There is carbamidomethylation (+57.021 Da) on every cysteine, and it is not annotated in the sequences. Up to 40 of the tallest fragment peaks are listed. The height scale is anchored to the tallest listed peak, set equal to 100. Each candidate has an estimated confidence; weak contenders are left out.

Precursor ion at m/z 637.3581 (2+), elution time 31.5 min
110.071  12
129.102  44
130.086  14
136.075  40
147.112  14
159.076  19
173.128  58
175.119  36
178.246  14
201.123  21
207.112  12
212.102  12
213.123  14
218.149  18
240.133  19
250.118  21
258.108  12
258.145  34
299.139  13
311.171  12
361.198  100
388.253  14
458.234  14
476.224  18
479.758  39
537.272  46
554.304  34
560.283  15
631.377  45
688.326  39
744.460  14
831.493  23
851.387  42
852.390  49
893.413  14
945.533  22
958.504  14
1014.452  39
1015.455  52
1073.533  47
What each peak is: 147.112 -> y1 +K; 218.149 -> y2 +A; 388.253 -> y4 +GL; 631.377 -> y7 +SGV; 744.460 -> y8 +I; 831.493 -> y9 +S; 945.533 -> y10 +N; 258.145 -> b3 +VGT; 130.086 -> y1-NH3; 201.123 -> y2-NH3; 240.133 -> b3-H2O; 311.171 -> b4-H2O; 129.102 -> a2
First choice: VGTANSISGVGLAK (prob. 99%)
Elemental formula: C54H96N16O19
Theoretical neutral mass: 1272.7038 Da
Error: -1.7 ppm
Intensity explained: 26%
Bond coverage: 8 of 13
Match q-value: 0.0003

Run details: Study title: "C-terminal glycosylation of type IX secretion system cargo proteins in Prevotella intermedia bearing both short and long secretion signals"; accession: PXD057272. Species: Prevotella intermedia ATCC 25611 = DSM 20706. Sample details: strain: ATCC 25611; medium: brain-heart infusion and tryptic soy broth with hemin, vitamin K and cysteine; time: 24 h growth. Proteolysis was carried out with trypsin. Measured on Orbitrap Fusion Lumos (HCD).